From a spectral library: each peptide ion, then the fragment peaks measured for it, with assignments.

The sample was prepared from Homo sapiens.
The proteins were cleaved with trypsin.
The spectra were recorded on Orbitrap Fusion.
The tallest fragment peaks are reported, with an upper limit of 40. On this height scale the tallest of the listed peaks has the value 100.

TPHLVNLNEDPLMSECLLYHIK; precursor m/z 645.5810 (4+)
183.149,"79" (int(PL-CO))
187.071,"18"
211.144,"62" (int(PL))
223.155,"20" (int(HL-CO))
227.066,"18"
228.134,"19" (int(NL))
235.119,"22" (int(PH))
244.093,"21" (int(NE))
251.150,"46" (int(HL))
260.196,"21" (y2)
270.108,"19"
288.119,"29"
317.234,"26"
326.170,"24" (int(DPL))
359.119,"17" (int(NED))
365.714,"18"
397.255,"41" (y3)
414.215,"22" (int(LYH))
449.249,"32" (b4)
464.261,"41" (int(HLVN))
483.253,"17"
548.318,"30" (b5)
558.771,"17" (b10-NH3++)
560.319,"68" (y4)
661.268,"18" (int(PLMSEC))
662.362,"73" (b6)
673.405,"35" (y5)
687.406,"24"
723.876,"60" (y12++)
775.445,"28" (b7)
786.486,"22" (y6)
800.490,"18"
856.505,"17"
857.512,"100"
889.494,"40" (b8)
1004.576,"36"
1018.539,"28" (b9)
1105.565,"78" (y9)
1236.613,"49" (y10)
1237.612,"50" (y10 iso1)
Probability: 0.99

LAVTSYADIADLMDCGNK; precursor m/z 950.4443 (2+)
129.102,"26" (y1-H2O)
136.076,"27" (imm Y)
148.052,"20"
148.061,"26"
148.070,"32"
148.079,"62"
148.088,"89"
148.108,"76"
148.117,"45"
148.126,"27"
148.135,"19"
148.143,"19"
157.133,"16" (a2)
185.128,"90" (b2)
201.123,"31" (int(VT))
228.133,"15"
244.165,"43"
272.160,"18" (int(AVT))
284.196,"26" (b3)
346.176,"18"
358.208,"28"
385.244,"24" (b4)
421.187,"47" (y4)
518.260,"23"
536.213,"35" (y5)
538.215,"16"
667.253,"36" (y6)
780.338,"52" (y7)
895.366,"43" (y8)
918.401,"18"
966.401,"100" (y9)
969.393,"17"
1079.481,"42" (y10)
1118.546,"25"
1194.512,"45" (y11)
1195.497,"19"
1265.551,"67" (y12)
1428.618,"34" (y13)
1515.632,"28" (y14)
1616.688,"24" (y15)
Probability: 0.99